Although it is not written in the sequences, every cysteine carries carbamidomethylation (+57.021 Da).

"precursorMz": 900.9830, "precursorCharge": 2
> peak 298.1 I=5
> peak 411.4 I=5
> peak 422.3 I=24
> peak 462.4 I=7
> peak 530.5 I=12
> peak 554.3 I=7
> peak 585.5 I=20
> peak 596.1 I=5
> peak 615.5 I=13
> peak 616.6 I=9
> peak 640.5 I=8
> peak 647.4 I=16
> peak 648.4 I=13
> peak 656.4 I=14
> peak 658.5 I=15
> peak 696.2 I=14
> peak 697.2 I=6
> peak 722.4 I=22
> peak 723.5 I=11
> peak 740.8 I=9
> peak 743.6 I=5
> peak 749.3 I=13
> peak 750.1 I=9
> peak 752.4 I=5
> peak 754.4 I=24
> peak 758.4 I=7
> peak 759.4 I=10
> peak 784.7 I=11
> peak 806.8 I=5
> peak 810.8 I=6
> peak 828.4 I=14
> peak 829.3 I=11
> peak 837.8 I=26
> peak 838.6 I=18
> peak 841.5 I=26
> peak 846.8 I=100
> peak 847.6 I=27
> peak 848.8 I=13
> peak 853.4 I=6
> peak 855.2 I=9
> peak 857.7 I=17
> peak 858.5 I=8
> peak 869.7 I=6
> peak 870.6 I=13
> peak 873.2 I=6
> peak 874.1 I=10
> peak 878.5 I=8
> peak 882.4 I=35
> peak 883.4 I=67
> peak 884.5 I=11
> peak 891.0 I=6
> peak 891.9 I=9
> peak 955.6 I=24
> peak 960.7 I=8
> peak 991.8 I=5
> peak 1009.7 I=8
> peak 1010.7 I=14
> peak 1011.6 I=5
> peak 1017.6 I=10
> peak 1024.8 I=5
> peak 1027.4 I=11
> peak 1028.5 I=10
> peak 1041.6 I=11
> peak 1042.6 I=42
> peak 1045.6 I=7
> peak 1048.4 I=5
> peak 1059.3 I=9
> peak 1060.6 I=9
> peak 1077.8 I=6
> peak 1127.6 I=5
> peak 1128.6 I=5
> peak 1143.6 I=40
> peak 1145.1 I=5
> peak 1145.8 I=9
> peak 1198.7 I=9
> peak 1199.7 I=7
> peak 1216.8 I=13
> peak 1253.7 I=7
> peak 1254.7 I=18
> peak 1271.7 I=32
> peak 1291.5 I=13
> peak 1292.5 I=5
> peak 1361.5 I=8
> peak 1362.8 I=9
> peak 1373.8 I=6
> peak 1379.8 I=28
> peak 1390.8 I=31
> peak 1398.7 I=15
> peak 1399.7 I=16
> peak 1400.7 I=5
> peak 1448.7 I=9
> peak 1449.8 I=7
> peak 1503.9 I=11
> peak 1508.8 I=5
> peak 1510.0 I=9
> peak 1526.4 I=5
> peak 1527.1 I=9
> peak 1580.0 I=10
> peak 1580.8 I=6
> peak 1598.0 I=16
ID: LSK(+6)SSFSSNK(+6)SSHSATK(+6), favoured, 70%
Measured neutral mass: 1799.951 Da
Fragment annotation: 857.7 = y8, 1145.8 = y11, 1379.8 = y13, 422.3 = b4, 656.4 = b6, 743.6 = b7, 1041.6 = y10-NH3, 1127.6 = y11-H2O, 1128.6 = y11-NH3, 1362.8 = y13-NH3, 1060.6 = b10-H2O, 1448.7 = y14-H2O or a14, 891.9 = parent-H2O++, 858.5 = y8 13C

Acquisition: The sample originates from Saccharomyces cerevisiae. Conditions of this sample: material: daughter cells; treatment: alpha-factor synchronization; time: one cell cycle after G1 release; fraction: fraction 20. Cleavage enzyme: trypsin. The experiment used LTQ Orbitrap as its mass spectrometer. Fragment tolerance: 0.5 m/z.